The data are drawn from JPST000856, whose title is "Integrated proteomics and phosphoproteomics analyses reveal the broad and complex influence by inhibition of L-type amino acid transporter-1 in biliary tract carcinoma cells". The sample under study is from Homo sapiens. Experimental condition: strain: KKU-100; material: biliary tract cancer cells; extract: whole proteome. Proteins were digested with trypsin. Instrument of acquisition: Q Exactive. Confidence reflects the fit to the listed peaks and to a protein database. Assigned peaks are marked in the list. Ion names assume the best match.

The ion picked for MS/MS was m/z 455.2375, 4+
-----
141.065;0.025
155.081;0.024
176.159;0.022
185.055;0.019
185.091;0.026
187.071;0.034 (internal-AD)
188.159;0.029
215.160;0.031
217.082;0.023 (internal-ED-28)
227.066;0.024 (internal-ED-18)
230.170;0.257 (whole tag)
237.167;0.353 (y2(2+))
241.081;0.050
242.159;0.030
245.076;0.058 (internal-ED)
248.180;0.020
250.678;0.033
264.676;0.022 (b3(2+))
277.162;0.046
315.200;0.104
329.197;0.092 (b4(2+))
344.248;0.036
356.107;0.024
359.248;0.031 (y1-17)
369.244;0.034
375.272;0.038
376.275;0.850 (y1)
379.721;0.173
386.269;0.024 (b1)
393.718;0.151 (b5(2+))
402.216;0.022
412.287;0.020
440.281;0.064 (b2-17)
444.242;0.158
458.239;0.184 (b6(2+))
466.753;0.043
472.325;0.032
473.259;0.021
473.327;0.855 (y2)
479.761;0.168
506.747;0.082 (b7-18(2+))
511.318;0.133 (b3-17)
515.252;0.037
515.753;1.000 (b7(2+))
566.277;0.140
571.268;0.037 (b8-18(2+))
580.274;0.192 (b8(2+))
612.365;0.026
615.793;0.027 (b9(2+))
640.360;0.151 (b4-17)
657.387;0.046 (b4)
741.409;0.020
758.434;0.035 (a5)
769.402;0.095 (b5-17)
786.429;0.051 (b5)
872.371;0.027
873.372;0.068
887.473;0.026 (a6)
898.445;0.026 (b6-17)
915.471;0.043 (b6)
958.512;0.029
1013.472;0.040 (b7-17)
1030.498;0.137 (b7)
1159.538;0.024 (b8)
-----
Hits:
  (+229.16)-RAAEEEDEADPK(+229.16) | almost certain, 99%
Mods: a TMT 6/10/11-plex tag on the N-terminus and a TMT 6/10/11-plex tag on K12
Elemental formula: C70[13C]8H126N18[15N]2O29
Precursor error: +0.0 ppm
Share of listed intensity explained: 77%
Organism: Homo sapiens